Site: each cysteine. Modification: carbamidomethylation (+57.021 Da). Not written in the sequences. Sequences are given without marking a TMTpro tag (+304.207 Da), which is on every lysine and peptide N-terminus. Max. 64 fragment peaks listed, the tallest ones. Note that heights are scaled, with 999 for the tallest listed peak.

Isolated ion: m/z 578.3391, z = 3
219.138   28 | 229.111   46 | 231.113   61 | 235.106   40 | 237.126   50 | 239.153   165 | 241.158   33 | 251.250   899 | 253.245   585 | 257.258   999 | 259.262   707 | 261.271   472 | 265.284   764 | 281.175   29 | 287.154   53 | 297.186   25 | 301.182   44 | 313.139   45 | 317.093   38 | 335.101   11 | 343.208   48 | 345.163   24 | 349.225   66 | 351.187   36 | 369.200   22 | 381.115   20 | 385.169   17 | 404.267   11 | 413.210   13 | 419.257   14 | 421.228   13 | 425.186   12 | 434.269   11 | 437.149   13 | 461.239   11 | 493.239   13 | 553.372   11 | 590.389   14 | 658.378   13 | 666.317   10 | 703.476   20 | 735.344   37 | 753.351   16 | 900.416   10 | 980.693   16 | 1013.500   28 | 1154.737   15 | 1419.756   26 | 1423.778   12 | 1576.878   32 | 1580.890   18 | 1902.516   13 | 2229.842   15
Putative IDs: {"NCSSFLIKR": "90%"}
Chemical formula: C64[13C]14H131N17[15N]4O20S
Monoisotopic mass: 1731.9951 Da
Precursor error: +0.2 ppm
Explained intensity: 3%
Backbone bonds with an ion: 5 of 8
Observed mass: 1731.995 Da
Order not fixed by the main ion series: C2-S3, I7-R9
Matched peaks:
419.257  b1 +N
666.317  b3 +CS
753.351  b4 +S
900.416  b5 +F
1013.500  b6 +L
590.389  y2-NH3
703.476  y3-NH3
735.344  b4-H2O

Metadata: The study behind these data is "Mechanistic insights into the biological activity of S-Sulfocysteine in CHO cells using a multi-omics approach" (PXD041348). The biological material was derived from Cricetulus griseus. Conditions of this sample: run type: fraction series; strain: CHO-K1 GS; material: cells; extract: tryptic peptides, high pH reversed-phase fraction; fraction: fraction 4. The enzyme used for digestion was trypsin. MS/MS acquired on timsTOF Pro.